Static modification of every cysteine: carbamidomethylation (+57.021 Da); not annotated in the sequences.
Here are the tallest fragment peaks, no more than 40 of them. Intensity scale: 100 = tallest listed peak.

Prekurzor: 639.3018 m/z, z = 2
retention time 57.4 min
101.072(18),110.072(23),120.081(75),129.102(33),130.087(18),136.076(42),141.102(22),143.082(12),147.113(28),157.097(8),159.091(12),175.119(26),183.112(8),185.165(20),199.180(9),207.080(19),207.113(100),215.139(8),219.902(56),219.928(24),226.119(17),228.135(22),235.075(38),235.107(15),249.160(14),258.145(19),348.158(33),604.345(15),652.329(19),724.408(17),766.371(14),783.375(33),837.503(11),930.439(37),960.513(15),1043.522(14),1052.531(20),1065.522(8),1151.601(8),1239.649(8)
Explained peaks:
- y1, 147.113
- y5, 652.329
- y6, 783.375
- y7, 930.439
- y8, 1043.522
- b2, 235.075
- b3, 348.158
- y1-18, 129.102
- y1-17, 130.087
- y2-18, 258.145
- a2, 207.080
- immonium F, 120.081
- immonium Y, 136.076
Matches:
#1 M(ox)SLFMNYVEK [0.99]
Modifications: oxidation on M1
Chemical formula: C57H88N12O17S2
Theoretical neutral mass: 1276.5832 Da
Explained intensity: 43%
Bonds covered: 5 of 9
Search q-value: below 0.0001
Precursor neutral mass: 1276.589 Da
Residues the ladder does not order: M1-S2, N6-E9

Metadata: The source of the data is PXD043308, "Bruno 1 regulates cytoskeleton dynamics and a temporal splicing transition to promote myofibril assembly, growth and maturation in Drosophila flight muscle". Source species: Drosophila melanogaster. The sample: material: flight muscle. Proteins were digested with trypsin. Instrument and fragmentation method: Q Exactive HF, HCD.